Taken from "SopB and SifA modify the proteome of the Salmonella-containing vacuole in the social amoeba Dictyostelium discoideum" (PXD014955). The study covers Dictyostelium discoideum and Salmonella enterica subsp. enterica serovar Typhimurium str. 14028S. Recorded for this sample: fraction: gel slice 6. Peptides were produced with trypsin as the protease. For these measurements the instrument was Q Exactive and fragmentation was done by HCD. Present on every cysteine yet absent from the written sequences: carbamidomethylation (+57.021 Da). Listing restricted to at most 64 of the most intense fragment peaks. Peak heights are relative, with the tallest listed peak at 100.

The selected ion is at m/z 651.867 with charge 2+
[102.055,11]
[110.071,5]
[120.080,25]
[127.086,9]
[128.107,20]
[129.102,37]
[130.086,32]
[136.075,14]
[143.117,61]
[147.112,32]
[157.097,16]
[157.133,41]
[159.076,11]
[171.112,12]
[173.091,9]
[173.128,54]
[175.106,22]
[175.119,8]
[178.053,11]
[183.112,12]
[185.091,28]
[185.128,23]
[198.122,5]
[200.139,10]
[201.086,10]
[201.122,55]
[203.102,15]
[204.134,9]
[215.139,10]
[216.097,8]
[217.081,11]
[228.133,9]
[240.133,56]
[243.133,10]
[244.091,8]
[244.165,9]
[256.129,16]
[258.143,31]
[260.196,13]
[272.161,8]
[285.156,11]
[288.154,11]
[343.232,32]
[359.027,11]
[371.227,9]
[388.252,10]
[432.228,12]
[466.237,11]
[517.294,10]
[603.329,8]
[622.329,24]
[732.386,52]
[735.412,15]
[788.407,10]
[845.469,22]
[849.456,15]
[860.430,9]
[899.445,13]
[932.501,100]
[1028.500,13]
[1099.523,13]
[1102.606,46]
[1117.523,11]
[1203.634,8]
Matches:
* VTGISLSQEQLK (99%)
Mods: none; Theoretical neutral mass: 1301.7191 Da; Bond coverage: 9 of 11; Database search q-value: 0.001; Measured neutral mass: 1301.719 Da; Order not shown by the fragments: V1-T2, S7-Q8
Peak annotations: immonium E (102.055); y1-H2O (129.102); y1-NH3 (130.086); internal GI-CO (143.117); y1 (147.112); internal TG (159.076); internal GI (171.112); a2 (173.128); b2-H2O (183.112); b2 (201.122); internal SQ (216.097); b3-H2O (240.133); b3 (258.143); y2 (260.196); internal TGI (272.161); internal SLS (288.154); a4 (343.232); b4 (371.227); y3 (388.252); y4 (517.294); y6 (732.386); y7 (845.469); y8 (932.501); y10 (1102.606)